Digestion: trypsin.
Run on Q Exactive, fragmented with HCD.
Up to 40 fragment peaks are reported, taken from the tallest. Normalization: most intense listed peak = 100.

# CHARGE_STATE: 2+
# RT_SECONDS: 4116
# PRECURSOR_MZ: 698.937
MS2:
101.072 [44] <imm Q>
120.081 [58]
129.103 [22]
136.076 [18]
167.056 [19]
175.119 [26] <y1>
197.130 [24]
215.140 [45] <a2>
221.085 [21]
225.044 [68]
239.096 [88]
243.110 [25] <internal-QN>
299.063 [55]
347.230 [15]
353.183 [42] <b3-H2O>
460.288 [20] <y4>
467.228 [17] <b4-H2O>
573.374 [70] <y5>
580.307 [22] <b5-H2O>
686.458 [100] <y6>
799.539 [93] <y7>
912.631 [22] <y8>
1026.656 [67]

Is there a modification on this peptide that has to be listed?
No, none.

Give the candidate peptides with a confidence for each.
ELQNLLILTAIR 99%

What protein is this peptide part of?
Clathrin heavy chain (chcA, P25870), residues 1024 to 1035.